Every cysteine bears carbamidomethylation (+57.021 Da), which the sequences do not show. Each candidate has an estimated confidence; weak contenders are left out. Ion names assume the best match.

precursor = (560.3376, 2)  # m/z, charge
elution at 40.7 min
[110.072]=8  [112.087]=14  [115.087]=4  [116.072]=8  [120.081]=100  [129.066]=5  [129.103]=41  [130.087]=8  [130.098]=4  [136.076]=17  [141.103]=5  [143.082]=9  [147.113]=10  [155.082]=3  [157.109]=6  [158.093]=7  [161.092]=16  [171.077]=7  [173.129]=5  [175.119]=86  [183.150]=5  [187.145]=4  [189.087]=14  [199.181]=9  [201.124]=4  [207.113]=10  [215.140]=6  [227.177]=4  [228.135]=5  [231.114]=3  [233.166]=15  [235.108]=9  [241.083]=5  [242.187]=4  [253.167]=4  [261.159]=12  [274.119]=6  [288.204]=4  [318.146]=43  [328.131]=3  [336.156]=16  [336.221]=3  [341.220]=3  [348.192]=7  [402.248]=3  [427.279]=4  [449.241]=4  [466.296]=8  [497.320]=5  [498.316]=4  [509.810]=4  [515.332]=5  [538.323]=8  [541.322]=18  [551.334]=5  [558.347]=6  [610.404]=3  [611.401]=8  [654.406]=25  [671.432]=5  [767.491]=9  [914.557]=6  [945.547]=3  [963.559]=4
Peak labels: nothing assigned
Possible peptides: unassigned
Observed mass: 1118.661 Da

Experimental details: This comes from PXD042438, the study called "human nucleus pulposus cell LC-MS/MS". Origin (species): Homo sapiens. Experimental condition: material: nucleus pulposus cells; extract: co-immunoprecipitate, SDS-PAGE in-gel digest. The digesting enzyme was trypsin. The mass spectrometer used was Q Exactive, with HCD as the fragmentation method.